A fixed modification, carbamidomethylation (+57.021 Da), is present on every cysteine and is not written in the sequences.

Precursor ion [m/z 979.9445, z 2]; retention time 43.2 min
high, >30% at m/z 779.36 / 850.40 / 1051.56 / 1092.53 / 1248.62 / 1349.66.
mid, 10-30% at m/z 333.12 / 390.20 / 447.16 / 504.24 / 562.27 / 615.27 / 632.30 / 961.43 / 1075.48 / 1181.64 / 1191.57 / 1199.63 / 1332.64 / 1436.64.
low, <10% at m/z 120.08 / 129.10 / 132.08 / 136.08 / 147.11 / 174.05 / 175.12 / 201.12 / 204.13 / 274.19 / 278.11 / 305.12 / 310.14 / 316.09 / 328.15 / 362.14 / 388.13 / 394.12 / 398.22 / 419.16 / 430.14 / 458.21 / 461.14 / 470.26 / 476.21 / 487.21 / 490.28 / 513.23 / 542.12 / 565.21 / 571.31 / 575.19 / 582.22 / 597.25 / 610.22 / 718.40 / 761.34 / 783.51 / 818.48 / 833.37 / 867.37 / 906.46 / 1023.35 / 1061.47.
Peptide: NW[+31.9898]NYTGVIEAFQNGEGK 0.90
Mods: dioxidation on W2
Chemical formula: C86H123N23O30
Share of listed intensity explained: 68%
Bond coverage: 12 of 16
Source protein: pyruvate decarboxylase (PPAR00522_LOCUS19080, A0A7S0VED7)
Residues: 494-510
Precursor neutral mass: 1957.874 Da
Residues whose order the peaks leave open: N1-W2, G6-V7, I8-E9, G14-E15
Matched peaks: {"120.08": "imm(F)", "129.10": "y1-18", "136.08": "imm(Y)", "147.11": "y1", "204.13": "y2", "278.11": "int NY", "305.12": "a2", "316.09": "b2-17", "333.12": "b2", "390.20": "y4", "419.16": "a3", "430.14": "b3-17", "447.16": "b3", "476.21": "int EAFQ", "487.21": "y5-17", "504.24": "y5", "610.22": "b4", "615.27": "y6-17", "632.30": "y6", "779.36": "y7", "833.37": "y8-17", "850.40": "y8", "961.43": "y9-18", "1092.53": "y10", "1248.62": "y12", "1332.64": "y13-17", "1349.66": "y13"}

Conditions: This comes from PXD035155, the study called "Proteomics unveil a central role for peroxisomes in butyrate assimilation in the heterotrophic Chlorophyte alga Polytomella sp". This sample is of Polytomella sp. SAG 198.80 origin. Conditions of this sample: strain: SAG 198.80; material: cells; medium: HBP medium with butyrate (1 gC/L); time: exponential growth phase. The proteins had been digested by trypsin. Spectra from Q Exactive HF.